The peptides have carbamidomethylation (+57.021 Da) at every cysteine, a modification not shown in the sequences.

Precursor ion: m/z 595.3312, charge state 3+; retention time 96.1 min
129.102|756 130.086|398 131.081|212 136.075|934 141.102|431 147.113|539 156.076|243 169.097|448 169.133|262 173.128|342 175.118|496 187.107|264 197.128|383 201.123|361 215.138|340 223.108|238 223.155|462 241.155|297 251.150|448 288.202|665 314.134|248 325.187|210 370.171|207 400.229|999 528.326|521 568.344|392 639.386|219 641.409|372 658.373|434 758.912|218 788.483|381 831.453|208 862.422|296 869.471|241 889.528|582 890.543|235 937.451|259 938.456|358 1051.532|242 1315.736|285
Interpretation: VPASNPTDITFLKPQR [0.99]
PTMs: none; Theoretical neutral mass: 1782.9628 Da; Error: +5.0 ppm; Share of listed intensity explained: 35%; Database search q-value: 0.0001; Protein's organism: Mus musculus; Neutral mass: 1782.972 Da; Order not fixed by the main ion series: V1-P2, S4-N5, P6-I9, P14-Q15
Peak identities: 400.23 is y3; 889.53 is y7; 528.33 is y4; 175.12 is y1; 658.37 is y11^2+; 197.13 is b2; 788.48 is y6; 641.41 is y5; 1315.74 is y11; 169.13 is a2; 314.13 is internal PTD; 758.91 is y13^2+; 370.17 is internal PASN

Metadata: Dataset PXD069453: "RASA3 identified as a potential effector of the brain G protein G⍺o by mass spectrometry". Material from Mus musculus was analysed. Conditions of this sample: material: whole brain lysate immunoprecipitate; treatment: anti-Gαo IP, GDP; dose: 100 µM nucleotide; extract: gel plug in-gel tryptic digest. Peptides were produced with trypsin as the protease. For these measurements the instrument was Q Exactive Plus.